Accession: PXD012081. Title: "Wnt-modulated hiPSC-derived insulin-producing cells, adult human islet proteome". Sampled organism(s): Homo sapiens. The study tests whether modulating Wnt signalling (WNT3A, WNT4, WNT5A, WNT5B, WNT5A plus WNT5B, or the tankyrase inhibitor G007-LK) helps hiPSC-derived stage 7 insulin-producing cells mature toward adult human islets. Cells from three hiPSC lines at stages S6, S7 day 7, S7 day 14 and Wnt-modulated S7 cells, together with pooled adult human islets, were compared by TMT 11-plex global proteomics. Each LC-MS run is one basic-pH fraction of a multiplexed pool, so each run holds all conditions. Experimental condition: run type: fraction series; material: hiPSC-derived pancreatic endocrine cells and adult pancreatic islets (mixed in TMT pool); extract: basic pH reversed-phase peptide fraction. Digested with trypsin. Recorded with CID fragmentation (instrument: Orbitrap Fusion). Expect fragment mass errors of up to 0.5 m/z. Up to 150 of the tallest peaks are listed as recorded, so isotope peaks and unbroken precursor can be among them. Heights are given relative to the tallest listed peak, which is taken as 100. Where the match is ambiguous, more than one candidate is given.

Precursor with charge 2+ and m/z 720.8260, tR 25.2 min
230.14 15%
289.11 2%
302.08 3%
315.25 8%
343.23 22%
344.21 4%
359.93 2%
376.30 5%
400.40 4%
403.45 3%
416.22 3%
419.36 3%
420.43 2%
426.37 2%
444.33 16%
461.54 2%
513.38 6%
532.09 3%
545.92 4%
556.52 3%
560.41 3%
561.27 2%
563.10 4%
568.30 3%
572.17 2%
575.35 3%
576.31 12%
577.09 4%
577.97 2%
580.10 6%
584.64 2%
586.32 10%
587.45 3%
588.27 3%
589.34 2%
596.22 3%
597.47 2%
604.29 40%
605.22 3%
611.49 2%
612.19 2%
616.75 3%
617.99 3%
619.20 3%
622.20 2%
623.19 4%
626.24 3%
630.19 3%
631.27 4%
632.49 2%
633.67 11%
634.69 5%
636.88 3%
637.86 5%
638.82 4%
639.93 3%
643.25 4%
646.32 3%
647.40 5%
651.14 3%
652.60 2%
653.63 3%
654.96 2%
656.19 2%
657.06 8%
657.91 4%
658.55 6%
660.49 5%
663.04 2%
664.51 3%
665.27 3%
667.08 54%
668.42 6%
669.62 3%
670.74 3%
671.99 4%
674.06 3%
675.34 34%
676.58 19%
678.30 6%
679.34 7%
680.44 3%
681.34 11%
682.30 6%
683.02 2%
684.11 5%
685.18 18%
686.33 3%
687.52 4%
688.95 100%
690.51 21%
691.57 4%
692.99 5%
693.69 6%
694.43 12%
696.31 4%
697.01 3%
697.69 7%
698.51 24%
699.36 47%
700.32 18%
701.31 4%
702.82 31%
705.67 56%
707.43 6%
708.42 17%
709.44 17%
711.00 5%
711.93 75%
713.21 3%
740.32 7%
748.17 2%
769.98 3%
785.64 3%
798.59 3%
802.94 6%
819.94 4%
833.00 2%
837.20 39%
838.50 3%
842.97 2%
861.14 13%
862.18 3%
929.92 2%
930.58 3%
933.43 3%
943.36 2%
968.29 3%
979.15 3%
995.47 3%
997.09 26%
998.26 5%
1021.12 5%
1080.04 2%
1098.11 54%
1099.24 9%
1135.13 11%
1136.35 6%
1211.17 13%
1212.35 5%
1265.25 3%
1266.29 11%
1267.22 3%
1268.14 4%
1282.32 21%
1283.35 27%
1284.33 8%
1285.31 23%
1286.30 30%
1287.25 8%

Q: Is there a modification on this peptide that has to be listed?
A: Yes, this peptide carries a TMT 6/10/11-plex tag on the N-terminus, carbamidomethylation on C3, carbamidomethylation on C5 and carbamidomethylation on C6.

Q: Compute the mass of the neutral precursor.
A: By the relation M = (m/z − 1.00728) × 2, M is 1439.637 Da.

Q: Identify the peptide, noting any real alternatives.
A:
* (+229.16)-LTC(+57.02)PC(+57.02)C(+57.02)NMR, 99%

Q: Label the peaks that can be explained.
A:
ion	m/z
y4	580.10
y6 +PC(+57.02)	837.20
y7 +C(+57.02)	997.09
y8 +T	1098.11
b1 +(+229.16)-L	343.23
b2 +T	444.33
b3 +C(+57.02)	604.29
b5 +PC(+57.02)	861.14
b8 +C(+57.02)NM	1266.29
b3-H2O	586.32
a1	315.25
a2	416.22
a3	576.31
p-H2O^2	711.93
b3-H2O+i	587.45
b3+i	605.22
b5+i	862.18
y7+i	998.26
y8+i	1099.24
b8+i	1267.22

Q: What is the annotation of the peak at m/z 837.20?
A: Assignment for m/z 837.20: y6, i.e. the last 6 residues (PCCNMR), charge 1+.

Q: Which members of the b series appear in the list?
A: b1, b2, b3, b5 and b8.

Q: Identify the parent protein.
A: E3 ubiquitin-protein ligase BRE1A (RNF20, Q5VTR2), residues 920 to 928.

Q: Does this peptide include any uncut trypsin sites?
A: None were missed.